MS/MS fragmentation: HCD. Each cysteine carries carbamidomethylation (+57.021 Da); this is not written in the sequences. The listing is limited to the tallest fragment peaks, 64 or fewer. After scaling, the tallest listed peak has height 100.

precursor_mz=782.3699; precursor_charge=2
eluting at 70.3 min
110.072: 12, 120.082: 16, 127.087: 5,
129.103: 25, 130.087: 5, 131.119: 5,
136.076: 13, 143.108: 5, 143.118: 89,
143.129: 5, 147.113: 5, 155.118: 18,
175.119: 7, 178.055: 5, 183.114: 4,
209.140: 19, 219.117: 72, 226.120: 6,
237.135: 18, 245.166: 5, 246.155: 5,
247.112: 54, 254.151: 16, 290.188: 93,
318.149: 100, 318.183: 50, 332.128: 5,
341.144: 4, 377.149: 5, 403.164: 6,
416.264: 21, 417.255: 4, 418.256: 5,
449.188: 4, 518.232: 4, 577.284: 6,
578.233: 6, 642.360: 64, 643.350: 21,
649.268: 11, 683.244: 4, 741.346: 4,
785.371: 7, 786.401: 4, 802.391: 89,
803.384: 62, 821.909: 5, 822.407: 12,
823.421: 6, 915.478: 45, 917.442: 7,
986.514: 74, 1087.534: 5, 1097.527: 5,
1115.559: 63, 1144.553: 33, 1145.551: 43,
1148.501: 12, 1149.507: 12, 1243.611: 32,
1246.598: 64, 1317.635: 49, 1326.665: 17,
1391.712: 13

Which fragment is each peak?
ion	m/z
y1 +R	175.119
y2 +A	246.155
y4 +GI	416.264
y6 +PE	642.360
y7 +C	802.391
y8 +I	915.478
y9 +A	986.514
y10 +E	1115.559
y11 +M	1246.598
y12 +A	1317.635
b2 +M[Oxidation]V	247.112
b3 +A	318.149
b4 +M	449.188
b5 +E	578.233
b6 +A	649.268
y7-17	785.371
b2-64	183.114
b3-64	254.151
a2	219.117
internal AME	332.128
internal AMEA	403.164

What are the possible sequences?
M[Oxidation]VAMEAICPEGIAR - near certain

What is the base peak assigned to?
The annotation at m/z 318.149 is b3, which stands for the first 3 residues (MVA), charge 1+.

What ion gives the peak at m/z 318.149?
What appears at m/z 318.149 is b3, namely the first 3 residues (MVA), charge 1+.